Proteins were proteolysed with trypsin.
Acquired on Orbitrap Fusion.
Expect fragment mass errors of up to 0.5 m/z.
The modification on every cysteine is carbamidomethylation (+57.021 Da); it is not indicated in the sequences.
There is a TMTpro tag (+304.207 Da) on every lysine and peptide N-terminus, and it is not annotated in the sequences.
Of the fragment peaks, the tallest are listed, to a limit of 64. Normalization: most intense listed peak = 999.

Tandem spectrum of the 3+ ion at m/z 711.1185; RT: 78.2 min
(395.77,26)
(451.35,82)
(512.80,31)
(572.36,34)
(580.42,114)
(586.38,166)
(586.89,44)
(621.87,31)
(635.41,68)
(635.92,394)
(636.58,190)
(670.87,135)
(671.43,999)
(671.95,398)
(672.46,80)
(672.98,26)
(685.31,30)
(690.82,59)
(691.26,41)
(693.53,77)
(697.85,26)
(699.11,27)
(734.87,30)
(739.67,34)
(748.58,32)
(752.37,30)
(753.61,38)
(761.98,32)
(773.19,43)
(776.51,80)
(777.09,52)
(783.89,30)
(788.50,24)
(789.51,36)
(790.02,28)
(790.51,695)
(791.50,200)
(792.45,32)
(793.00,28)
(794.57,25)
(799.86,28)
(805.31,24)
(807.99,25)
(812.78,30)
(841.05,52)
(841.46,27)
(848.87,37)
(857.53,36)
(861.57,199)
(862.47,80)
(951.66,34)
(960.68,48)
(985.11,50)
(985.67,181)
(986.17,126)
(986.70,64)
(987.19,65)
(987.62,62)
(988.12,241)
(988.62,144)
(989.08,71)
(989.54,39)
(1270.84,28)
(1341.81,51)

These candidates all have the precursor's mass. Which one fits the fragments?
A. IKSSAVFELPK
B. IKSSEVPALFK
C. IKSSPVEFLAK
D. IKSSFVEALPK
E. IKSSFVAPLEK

E, peptide IKSSFVAPLEK.

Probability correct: 99%
Peak labels: 451.35 [y1] | 580.42 [y2] | 693.53 [y3] | 790.51 [y4] | 395.77 [y4²⁺] | 861.57 [y5] | 960.68 [y6] | 857.53 [y10²⁺] | 586.38 [b5²⁺] | 1270.84 [b6] | 635.92 [b6²⁺] | 1341.81 [b7] | 671.43 [b7²⁺] | 776.51 [b9²⁺] | 841.05 [b10²⁺] | 791.50 [y4 isotope] | 862.47 [y5 isotope]